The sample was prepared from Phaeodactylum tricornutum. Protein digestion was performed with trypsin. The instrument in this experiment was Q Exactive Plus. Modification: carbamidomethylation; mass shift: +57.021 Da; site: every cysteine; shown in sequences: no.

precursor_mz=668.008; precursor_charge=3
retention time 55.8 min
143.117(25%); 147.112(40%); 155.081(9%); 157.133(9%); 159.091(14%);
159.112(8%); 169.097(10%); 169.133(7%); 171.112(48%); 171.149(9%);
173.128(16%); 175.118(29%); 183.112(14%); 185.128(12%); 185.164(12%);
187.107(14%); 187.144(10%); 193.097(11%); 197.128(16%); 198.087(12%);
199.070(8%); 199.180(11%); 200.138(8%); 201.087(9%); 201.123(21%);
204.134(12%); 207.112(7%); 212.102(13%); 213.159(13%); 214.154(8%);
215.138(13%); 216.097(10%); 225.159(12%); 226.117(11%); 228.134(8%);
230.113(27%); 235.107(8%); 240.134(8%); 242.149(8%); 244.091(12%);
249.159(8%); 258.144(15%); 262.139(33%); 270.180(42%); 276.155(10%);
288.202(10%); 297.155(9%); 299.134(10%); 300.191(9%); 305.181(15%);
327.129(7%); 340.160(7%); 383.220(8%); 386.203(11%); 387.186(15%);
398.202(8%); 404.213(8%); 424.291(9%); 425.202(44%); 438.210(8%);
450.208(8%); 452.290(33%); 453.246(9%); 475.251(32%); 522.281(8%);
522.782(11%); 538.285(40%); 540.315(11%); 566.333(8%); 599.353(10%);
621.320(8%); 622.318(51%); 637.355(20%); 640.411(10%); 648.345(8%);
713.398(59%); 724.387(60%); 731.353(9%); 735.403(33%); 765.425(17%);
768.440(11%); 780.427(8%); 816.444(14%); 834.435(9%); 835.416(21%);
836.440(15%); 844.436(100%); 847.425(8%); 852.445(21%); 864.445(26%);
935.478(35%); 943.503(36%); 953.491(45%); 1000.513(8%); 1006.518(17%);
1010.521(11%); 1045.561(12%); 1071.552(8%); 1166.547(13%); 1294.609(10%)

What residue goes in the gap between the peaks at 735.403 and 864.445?
They sit 129.042 apart, and that matches glutamate (E) (residue mass 129.043).

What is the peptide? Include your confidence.
VAVVGGGPAGACAAEIFAQEK (prob. 0.99)

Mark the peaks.
143.117 [a2] | 147.112 [y1] | 171.112 [b2] | 212.102 [internal-GGP] | 226.117 [internal-GPA] | 258.144 [y2-18] | 270.180 [b3] | 276.155 [y2] | 297.155 [internal-PAGA] | 386.203 [y3-18] | 387.186 [y3-17] | 404.213 [y3] | 475.251 [y4] | 540.315 [b7] | 622.318 [y5] | 735.403 [y6] | 765.425 [b10] | 847.425 [y7-17] | 864.445 [y7] | 935.478 [y8] | 1006.518 [y9] | 1166.547 [y10] | 1294.609 [y12]

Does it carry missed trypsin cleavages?
Missed cleavages: none.